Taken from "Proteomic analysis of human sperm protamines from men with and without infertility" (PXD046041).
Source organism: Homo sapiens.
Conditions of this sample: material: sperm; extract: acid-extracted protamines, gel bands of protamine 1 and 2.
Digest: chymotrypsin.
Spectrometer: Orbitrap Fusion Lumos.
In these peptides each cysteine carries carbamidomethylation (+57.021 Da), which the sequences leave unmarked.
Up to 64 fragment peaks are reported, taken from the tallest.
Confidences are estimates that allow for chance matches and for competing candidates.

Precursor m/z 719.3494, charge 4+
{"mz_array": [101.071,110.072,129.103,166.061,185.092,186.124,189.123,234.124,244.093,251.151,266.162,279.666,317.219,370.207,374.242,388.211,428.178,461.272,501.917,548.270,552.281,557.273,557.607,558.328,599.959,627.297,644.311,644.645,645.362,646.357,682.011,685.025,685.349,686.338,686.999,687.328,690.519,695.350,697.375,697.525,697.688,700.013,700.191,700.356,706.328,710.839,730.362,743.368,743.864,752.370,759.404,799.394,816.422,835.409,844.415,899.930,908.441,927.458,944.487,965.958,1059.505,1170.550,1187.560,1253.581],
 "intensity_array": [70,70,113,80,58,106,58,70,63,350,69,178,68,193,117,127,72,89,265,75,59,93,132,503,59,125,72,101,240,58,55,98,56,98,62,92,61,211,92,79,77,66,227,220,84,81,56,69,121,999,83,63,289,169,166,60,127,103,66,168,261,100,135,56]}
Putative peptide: IHHKGGQAHHGTQNPSQDQGNSPSGKGL
Probability correct: 99%
Modified residues: none | Molecular formula: C118H184N44O41 | Theoretical neutral mass: 2873.3666 Da | Error: +0.7 ppm | Matched intensity: 76% | Backbone bonds with an ion: 17 of 27 | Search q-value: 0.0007 | Source protein: Semenogelin-2 (SEMG2, Q02383) | Taxon: Homo sapiens | Cleavage: one end was not made by the enzyme
Peak identities: immonium Q (101.071) | immonium H (110.072) | internal-PS (185.092) | internal-KG (186.124) | y2 (189.123) | internal-QD (244.093) | b2 (251.151) | internal-HK (266.162) | y6^2+ (279.666) | y3 (317.219) | internal-PSGK (370.207) | y4 (374.242) | b3 (388.211) | internal-PSQD (428.178) | y5 (461.272) | b14^3+ (501.917) | b10^2+ (552.281) | y6 (558.328) | b18^3+ (644.311) | b18^3+ iso1 (644.645) | y7 (645.362) | y14^2+ (686.338) | b19^3+ (686.999) | b19^3+ iso1 (687.328) | b13^2+ (695.350) | y21^3+ (706.328) | b14-H2O^2+ (743.368) | b14-NH3^2+ (743.864) | b14^2+ (752.370) | y8 (759.404) | y9-NH3 (799.394) | y9 (816.422) | b16-H2O^2+ (835.409) | b16^2+ (844.415) | b17-NH3^2+ (899.930) | b17^2+ (908.441) | y10-NH3 (927.458) | y10 (944.487) | b18^2+ (965.958) | y11 (1059.505) | y12-NH3 (1170.550) | y12 (1187.560)